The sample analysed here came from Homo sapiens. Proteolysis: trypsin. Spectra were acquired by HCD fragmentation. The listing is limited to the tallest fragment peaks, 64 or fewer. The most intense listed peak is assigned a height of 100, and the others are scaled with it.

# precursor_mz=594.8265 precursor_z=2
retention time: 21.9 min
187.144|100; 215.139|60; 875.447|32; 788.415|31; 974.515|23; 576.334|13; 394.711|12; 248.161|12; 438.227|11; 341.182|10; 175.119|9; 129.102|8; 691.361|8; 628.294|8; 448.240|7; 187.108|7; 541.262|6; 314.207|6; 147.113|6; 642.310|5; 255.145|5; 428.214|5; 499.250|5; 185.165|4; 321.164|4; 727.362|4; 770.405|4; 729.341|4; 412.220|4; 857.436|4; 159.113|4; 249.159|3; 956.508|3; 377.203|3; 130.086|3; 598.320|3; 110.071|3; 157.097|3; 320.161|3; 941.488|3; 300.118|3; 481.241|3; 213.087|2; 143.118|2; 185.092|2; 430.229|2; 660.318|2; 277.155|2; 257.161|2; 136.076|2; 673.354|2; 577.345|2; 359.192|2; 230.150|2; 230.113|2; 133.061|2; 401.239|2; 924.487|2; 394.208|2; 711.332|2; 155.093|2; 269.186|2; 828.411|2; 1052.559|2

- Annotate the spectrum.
  129.102 y1-18
130.086 y1-17
147.113 y1
157.097 internal-SP-28
159.113 internal-VS-28
185.092 internal-SP
187.108 internal-VS
187.144 a2
213.087 internal-PN(+0.98)
215.139 b2
230.150 y2-18
248.161 y2
300.118 internal-SPN(+0.98)
314.207 b3
341.182 internal-PN(+0.98)K
359.192 y3-18
377.203 y3
394.711 y7(2+)
401.239 b4
412.220 internal-PN(+0.98)KA
428.214 internal-SPN(+0.98)K
430.229 y4-18
438.227 y8(2+)
448.240 y4
541.262 internal-PN(+0.98)KAE
576.334 y5
642.310 internal-PN(+0.98)KAET
673.354 y6-18
691.361 y6
770.405 y7-18
788.415 y7
857.436 y8-18
875.447 y8
941.488 b9
956.508 y9-18
974.515 y9

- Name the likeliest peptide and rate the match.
  TLVSPN(+0.98)KAETK
Match confidence: 99%
Close rivals: nothing close